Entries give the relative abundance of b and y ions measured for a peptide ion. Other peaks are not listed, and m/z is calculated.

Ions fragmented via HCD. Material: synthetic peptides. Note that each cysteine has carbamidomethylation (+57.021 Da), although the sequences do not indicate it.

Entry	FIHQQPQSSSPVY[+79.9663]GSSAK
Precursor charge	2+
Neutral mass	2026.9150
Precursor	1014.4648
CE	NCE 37
(147.113 10) [y1]
(218.150 14) [y2]
(305.182 18) [y3]
(392.214 14) [y4]
(398.219 100) [b3]
(449.235 29) [y5]
(526.277 48) [b4]
(619.302 6) [b11 2+]
(654.336 47) [b5]
(692.265 40) [y6]
(888.386 60) [y8]
(975.418 22) [y9]
(1062.450 12) [y10]
(1140.543 7) [b10]
(1149.482 17) [y11]
(1374.594 48) [y13]

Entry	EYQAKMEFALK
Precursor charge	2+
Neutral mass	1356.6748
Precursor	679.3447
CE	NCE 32
(147.113 100) [y1]
(260.197 57) [y2]
(293.113 19) [b2]
(331.234 24) [y3]
(421.172 32) [b3]
(433.744 4) [y7 2+]
(469.262 5) [y8 2+]
(478.302 34) [y4]
(492.209 14) [b4]
(514.231 3) [b8 2+]
(533.292 27) [y9 2+]
(549.750 1) [b9 2+]
(607.345 15) [y5]
(614.823 43) [y10 2+]
(620.304 7) [b5]
(738.385 66) [y6]
(751.344 9) [b6]
(866.480 55) [y7]
(880.387 12) [b7]
(937.518 80) [y8]
(1027.455 7) [b8]
(1065.576 28) [y9]
(1098.492 16) [b9]
(1211.577 6) [b10]
(1228.639 2) [y10]

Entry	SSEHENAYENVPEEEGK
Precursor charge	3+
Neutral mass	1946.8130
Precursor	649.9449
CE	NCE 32
(147.113 3) [y1]
(175.071 5) [b2]
(204.134 8) [y2]
(333.177 4) [y3]
(344.661 18) [y6 2+]
(441.173 3) [b4]
(459.683 4) [b8 2+]
(462.219 10) [y4]
(524.204 4) [b9 2+]
(570.215 4) [b5]
(581.226 6) [b10 2+]
(591.262 6) [y5]
(630.760 5) [b11 2+]
(684.258 11) [b6]
(688.315 100) [y6]
(755.295 31) [b7]
(787.383 4) [y7]
(887.382 3) [y15 2+]
(901.426 4) [y8]
(918.359 17) [b8]
(1047.401 11) [b9]
(1161.444 18) [b10]
(1260.513 3) [b11]

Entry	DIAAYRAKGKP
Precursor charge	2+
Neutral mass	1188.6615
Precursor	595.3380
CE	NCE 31
(116.071 20) [y1]
(229.118 19) [b2]
(244.166 3) [y2]
(300.155 12) [b3]
(301.187 3) [y3]
(371.193 4) [b4]
(445.764 2) [y8 2+]
(473.759 2) [b9 2+]
(481.283 9) [y9 2+]
(537.806 100) [b10 2+]
(656.420 2) [y6]
(690.357 2) [b6]
(761.394 2) [b7]
(819.484 3) [y7]
(889.489 17) [b8]
(890.521 13) [y8]
(946.510 8) [b9]
(961.558 15) [y9]
(1074.605 19) [b10]

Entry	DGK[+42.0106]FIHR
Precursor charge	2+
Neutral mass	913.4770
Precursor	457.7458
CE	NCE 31
(173.056 5) [b2]
(175.119 35) [y1]
(286.669 1) [y4 2+]
(312.178 39) [y2]
(343.161 62) [b3]
(371.722 18) [y5 2+]
(400.232 15) [y6 2+]
(425.262 44) [y3]
(490.230 6) [b4]
(572.330 100) [y4]
(740.373 1) [b6]
(742.436 8) [y5]
(799.457 1) [y6]

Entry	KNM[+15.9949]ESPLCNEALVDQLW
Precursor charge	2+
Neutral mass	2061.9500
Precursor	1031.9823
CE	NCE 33
(205.097 91) [y1]
(243.145 5) [b2]
(318.181 100) [y2]
(390.181 11) [b3]
(446.240 6) [y3]
(519.223 19) [b4]
(545.736 9) [b9 2+]
(561.267 7) [y4]
(606.255 67) [b5]
(610.258 82) [b10 2+]
(645.776 64) [b11 2+]
(702.318 50) [b12 2+]
(751.853 14) [b13 2+]
(816.392 45) [b7]
(873.395 10) [b15 2+]
(929.937 17) [b16 2+]
(976.423 26) [b8]
(1090.466 11) [b9]
(1219.508 14) [b10]
(1290.545 27) [b11]
(1403.629 14) [b12]

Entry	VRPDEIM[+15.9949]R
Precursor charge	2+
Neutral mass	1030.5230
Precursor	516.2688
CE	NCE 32
(175.119 53) [y1]
(256.177 79) [b2]
(388.684 31) [y6 2+]
(429.213 5) [b7 2+]
(435.238 18) [y3]
(466.735 13) [y7 2+]
(468.257 82) [b4]
(564.281 39) [y4]
(597.299 50) [b5]
(679.308 5) [y5]
(710.383 48) [b6]
(776.361 100) [y6]
(857.419 26) [b7]

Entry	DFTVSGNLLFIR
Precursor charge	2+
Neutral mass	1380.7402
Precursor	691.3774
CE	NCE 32
(175.119 10) [y1]
(263.103 30) [b2]
(288.203 6) [y2]
(364.150 24) [b3]
(435.271 16) [y3]
(463.219 1) [b4]
(548.355 11) [y4]
(550.251 1) [b5]
(661.440 5) [y5]
(775.482 6) [y6]
(832.504 29) [y7]
(834.399 1) [b8]
(919.536 100) [y8]
(1018.604 27) [y9]
(1119.652 14) [y10]

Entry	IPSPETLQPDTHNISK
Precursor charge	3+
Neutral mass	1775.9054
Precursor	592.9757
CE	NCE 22
(211.144 20) [b2]
(456.233 80) [y8 2+]
(625.319 20) [b6]
(738.403 40) [b7]
(740.376 60) [y13 2+]
(783.892 60) [y14 2+]
(832.418 60) [y15 2+]
(866.462 40) [b8]
(911.458 100) [y8]

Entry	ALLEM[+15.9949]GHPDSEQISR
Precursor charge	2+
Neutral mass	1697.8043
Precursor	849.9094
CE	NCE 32
(175.119 9) [y1]
(185.128 11) [b2]
(262.151 5) [y2]
(298.213 9) [b3]
(375.235 3) [y3]
(427.255 5) [b4]
(466.228 2) [y8 2+]
(503.294 7) [y4]
(534.757 8) [y9 2+]
(563.268 3) [y10 2+]
(574.291 1) [b5]
(631.312 2) [b6]
(632.336 2) [y5]
(636.786 9) [y11 2+]
(701.307 7) [y12 2+]
(719.368 20) [y6]
(757.849 12) [y13 2+]
(768.371 13) [b7]
(814.391 3) [y14 2+]
(834.395 4) [y7]
(931.448 100) [y8]
(980.451 2) [b9]
(1068.507 8) [y9]
(1125.528 18) [y10]
(1272.564 4) [y11]
(1324.584 1) [b12]
(1401.606 3) [y12]